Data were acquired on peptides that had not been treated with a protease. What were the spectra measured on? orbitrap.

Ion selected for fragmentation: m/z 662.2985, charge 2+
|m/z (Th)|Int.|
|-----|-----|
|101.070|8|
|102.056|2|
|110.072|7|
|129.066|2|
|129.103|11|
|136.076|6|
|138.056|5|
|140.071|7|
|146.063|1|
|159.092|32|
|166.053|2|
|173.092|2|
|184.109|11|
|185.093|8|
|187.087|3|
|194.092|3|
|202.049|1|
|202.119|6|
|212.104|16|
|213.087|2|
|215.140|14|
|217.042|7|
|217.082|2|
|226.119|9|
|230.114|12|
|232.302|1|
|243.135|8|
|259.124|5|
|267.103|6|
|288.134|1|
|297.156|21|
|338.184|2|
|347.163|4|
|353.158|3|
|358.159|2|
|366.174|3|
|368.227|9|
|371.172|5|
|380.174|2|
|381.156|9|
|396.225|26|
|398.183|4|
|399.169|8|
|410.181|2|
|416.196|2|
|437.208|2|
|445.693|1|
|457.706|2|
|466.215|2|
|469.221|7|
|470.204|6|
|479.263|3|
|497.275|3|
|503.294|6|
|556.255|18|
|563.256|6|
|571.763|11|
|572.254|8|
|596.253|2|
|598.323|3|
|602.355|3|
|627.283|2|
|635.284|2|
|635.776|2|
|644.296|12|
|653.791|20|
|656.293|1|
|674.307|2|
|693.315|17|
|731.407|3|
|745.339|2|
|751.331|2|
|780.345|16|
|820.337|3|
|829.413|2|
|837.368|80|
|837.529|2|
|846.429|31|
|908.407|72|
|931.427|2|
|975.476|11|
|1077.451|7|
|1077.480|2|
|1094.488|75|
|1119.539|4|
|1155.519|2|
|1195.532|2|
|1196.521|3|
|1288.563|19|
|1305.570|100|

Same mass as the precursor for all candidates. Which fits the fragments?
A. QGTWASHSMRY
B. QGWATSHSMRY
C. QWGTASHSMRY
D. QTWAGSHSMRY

D, that is, QTWAGSHSMRY. Matched b and y fragment ions: 8 for A, 8 for B, 8 for C and 13 for D.

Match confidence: firm, 99%
Peak annotations: 101.07 = a1 | 110.07 = imm H | 129.07 = int(AG) | 136.08 = imm Y | 159.09 = imm W | 202.12 = a2 | 212.10 = b2-H2O | 213.09 = b2-NH3 | 230.11 = b2 | 288.13 = int(TW) | 338.18 = y2 | 347.16 = y5 2+ | 353.16 = int(AGSH) | 398.18 = b3-H2O | 399.17 = b3-NH3 | 410.18 = y7-H2O 2+ | 416.20 = b3 | 469.22 = y3 | 470.20 = b4-NH3 | 556.26 = y4 | 563.26 = b10-NH3 2+ | 571.76 = b10 2+ | 653.79 = precursor-NH3 2+ | 693.32 = y5 | 780.35 = y6 | 820.34 = y7-NH3 | 837.37 = y7 | 908.41 = y8 | 1077.45 = y9-NH3 | 1094.49 = y9 | 1195.53 = y10